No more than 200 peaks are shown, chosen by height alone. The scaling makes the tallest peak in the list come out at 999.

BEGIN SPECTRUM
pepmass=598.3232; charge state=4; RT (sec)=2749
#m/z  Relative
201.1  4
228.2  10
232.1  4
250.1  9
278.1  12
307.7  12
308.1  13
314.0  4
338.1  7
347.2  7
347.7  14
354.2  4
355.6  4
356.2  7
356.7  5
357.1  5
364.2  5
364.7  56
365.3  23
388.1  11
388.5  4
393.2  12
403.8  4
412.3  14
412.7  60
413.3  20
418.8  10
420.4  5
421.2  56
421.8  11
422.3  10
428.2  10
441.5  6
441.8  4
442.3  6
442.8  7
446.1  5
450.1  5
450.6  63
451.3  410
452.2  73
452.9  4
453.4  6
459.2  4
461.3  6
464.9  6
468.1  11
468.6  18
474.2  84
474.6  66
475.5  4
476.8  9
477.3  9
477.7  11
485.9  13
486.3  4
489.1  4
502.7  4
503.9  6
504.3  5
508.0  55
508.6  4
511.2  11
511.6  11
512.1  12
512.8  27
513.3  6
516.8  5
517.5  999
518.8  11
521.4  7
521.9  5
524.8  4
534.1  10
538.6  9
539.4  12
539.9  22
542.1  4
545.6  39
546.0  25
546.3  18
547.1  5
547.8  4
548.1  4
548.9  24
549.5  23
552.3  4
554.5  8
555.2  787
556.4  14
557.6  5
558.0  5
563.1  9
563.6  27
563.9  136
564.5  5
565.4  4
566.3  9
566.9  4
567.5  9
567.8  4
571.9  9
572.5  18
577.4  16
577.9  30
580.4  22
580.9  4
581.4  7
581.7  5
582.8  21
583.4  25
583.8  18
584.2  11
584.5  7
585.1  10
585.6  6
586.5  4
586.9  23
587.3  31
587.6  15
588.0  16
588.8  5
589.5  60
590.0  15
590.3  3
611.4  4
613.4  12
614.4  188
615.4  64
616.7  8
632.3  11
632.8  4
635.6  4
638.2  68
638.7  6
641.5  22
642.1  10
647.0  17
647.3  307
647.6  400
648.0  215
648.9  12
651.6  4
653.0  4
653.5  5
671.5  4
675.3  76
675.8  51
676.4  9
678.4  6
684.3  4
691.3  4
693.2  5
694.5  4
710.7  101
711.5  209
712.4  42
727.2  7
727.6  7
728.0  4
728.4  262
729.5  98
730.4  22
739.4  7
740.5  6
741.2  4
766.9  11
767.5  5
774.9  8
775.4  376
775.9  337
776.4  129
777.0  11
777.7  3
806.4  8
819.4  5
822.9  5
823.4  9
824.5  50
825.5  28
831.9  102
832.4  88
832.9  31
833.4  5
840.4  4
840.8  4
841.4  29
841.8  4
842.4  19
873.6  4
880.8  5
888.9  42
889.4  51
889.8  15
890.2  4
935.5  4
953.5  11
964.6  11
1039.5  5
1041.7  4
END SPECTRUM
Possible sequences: {"[+304.2071]-QHHEVGTAGQAEINYK[+304.2071]": "confident, 99%"}
Modified residues: a TMTpro tag on the N-terminus and a TMTpro tag on K16 | Precursor mass error: +0.1 ppm | Matched intensity: 53% | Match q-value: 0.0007
Annotated peaks: y1+ (451.3), y1+ isotope (452.2), b12+++ (517.5), b13+++ (555.2), b8++ (582.8), y2+ (614.4), y2+ isotope (615.4), b15+++ (647.6), b10++ (675.3), b11++ (710.7), y3+ (728.4), y3+ isotope (729.5), b12++ (775.4), y4-NH3+ (824.5), y4-NH3+ isotope (825.5), b13++ (831.9), y4+ (841.4), b14++ (888.9)

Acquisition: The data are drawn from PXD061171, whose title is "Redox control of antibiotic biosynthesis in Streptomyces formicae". Sampled organism(s): Streptomyces formicae. Recorded for this sample: material: whole-cell biomass; medium: SFM agar; time: 5 days growth. Proteolysis: trypsin. These are CID spectra acquired on Orbitrap Eclipse. Expect fragment mass errors of up to 0.5 m/z.